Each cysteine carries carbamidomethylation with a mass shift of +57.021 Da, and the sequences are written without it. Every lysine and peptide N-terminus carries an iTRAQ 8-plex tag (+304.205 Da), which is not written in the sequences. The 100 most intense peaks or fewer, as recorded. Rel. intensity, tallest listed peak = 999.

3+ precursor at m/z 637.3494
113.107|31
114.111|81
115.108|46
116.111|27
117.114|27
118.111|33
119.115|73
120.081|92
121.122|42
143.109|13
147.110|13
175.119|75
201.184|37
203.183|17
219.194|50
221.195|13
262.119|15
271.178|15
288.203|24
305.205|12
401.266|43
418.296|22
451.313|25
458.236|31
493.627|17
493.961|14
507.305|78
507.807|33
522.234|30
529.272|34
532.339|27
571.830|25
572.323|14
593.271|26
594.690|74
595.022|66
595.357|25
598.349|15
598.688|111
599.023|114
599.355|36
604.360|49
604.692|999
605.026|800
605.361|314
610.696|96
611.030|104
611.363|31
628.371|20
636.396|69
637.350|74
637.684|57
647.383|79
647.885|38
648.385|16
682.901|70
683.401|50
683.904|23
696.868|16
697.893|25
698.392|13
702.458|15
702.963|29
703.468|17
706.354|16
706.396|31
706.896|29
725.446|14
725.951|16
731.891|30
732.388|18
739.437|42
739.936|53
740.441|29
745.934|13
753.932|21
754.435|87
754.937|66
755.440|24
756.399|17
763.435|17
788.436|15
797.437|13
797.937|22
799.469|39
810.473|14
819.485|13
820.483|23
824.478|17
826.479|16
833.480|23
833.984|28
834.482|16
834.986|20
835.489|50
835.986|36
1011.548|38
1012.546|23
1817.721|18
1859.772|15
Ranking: none found

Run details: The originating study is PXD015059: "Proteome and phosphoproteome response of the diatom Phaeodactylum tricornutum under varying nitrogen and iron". Source organism: Phaeodactylum tricornutum. Data were collected on LTQ Orbitrap Velos.